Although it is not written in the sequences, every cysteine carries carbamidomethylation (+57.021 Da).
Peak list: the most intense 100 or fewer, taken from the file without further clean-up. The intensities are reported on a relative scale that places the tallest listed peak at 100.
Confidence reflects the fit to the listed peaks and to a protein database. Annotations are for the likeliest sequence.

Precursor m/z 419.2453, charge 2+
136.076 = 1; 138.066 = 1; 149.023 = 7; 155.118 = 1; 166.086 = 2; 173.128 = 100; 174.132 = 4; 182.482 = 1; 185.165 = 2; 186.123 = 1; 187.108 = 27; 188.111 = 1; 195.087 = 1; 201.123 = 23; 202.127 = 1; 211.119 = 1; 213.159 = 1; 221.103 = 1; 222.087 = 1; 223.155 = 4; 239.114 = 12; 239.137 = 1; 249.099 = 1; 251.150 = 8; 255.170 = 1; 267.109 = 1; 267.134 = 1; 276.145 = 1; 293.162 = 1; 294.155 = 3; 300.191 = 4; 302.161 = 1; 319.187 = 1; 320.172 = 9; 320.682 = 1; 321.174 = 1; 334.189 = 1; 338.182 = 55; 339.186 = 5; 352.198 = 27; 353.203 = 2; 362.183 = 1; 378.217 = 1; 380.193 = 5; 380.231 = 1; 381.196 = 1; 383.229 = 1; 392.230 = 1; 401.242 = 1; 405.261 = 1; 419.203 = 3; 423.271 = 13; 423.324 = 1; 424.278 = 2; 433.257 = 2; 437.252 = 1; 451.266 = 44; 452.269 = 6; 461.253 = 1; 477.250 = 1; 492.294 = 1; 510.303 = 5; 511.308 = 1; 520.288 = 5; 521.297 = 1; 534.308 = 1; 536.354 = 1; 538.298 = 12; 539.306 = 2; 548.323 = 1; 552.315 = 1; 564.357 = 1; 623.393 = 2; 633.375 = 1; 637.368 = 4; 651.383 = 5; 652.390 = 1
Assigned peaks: 187.108 (y2), 437.252 (y4), 637.368 (y6), 319.187 (y6++), 201.123 (b2), 300.191 (b3), 401.242 (b4), 538.298 (b5), 651.383 (b6), 383.229 (b4-H2O), 520.288 (b5-H2O), 633.375 (b6-H2O), 173.128 (a2), 510.303 (a5), 185.165 (internal-LV-CO), 211.119 (internal-TH-CO), 213.159 (internal-LV), 221.103 (internal-TH-H2O), 223.155 (internal-HI-CO), 239.114 (internal-TH), 251.150 (internal-HI), 320.172 (internal-VTH-H2O), 334.189 (internal-THI-H2O), 338.182 (internal-VTH), 352.198 (internal-THI), 451.266 (internal-LVTH), 174.132 (a2 M+1), 188.111 (y2 M+1), 202.127 (b2 M+1), 321.174 (internal-VTH-H2O M+1), 339.186 (internal-VTH M+1), 353.203 (internal-THI M+1), 452.269 (internal-LVTH M+1), 511.308 (a5 M+1), 539.306 (b5 M+1), 652.390 (b6 M+1)
Candidates, best first:
1. SLVTHIPA (secure)
Modifications: none; Mass error: +0.5 ppm; Intensity explained: 87%; Bonds covered: 5 of 7; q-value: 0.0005; From protein: ADAMTS-like protein 2 (Adamtsl2, Q7TSK7); Position in protein: 230-237; Species: Mus musculus; Neutral mass: 836.476 Da; Termini: one end was not made by the enzyme; Order not fixed by the main ion series: S1-L2, P7-A8

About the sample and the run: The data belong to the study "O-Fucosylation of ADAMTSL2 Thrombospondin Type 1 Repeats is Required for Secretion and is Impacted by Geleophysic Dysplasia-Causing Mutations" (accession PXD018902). Species of origin: Mus musculus. Sample details: strain: HEK293T (expression host); material: purified recombinant ADAMTSL2-Myc-6xHis protein. The digesting enzyme was chymotrypsin. MS instrument: Q Exactive | fragmentation: HCD.